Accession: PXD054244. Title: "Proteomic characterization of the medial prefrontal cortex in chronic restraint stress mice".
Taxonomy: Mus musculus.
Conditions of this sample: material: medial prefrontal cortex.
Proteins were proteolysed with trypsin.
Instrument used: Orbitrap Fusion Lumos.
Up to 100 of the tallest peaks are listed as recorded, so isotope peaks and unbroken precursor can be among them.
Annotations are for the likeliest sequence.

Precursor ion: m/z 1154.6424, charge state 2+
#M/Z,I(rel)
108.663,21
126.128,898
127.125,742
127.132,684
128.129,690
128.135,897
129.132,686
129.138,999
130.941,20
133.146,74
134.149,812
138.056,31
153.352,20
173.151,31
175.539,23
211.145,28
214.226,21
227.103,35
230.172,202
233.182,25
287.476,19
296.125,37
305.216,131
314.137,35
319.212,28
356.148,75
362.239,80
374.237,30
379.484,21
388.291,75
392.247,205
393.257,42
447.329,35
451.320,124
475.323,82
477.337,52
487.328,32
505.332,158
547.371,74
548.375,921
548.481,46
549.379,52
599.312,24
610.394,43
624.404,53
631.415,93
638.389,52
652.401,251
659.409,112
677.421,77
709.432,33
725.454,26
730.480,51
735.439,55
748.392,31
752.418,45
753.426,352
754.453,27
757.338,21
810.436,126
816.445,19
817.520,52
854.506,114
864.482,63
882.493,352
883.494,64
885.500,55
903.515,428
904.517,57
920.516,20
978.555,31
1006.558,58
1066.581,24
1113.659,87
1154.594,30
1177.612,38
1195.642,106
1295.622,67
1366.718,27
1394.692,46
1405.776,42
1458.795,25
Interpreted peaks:
reporter ion 126.128
reporter ion 127.125
reporter ion 127.132
reporter ion 128.129
reporter ion 128.135
reporter ion 129.132
reporter ion 129.138
reporter ion 133.146
reporter ion 134.149
internal-PL 211.145
internal-EP 227.103
internal-EPS-H2O 296.125
tag ion 305.216
internal-EPS 314.137
internal-PEE 356.148
b1 392.247
y1 451.320
a2 477.337
b2-H2O 487.328
b2 505.332
y2 548.375
y2 isotope 549.379
a3 624.404
b3 652.401
y3-H2O 659.409
y3 677.421
b4-H2O 735.439
b5-H2O 864.482
b5 882.493
b5 isotope 883.494
y5-H2O 885.500
y5 903.515
y5 isotope 904.517
b7 1066.581
y7 1113.659
b8-H2O 1177.612
b10 1405.776
Assignment: [+304.2071]-SLFTEPSEPLPEEPK[+304.2071] - 99%
Monoisotopic mass: 2307.2495 Da
Error: +9.0 ppm
Intensity explained: 81%
Protein: Probable proton-coupled zinc antiporter SLC30A3 (Slc30a3, P97441)
Organism: Mus musculus
Precursor neutral mass: 2307.270 Da
Order not fixed by the main ion series: T4-E5, P6-S7, P9-L10, P11-E12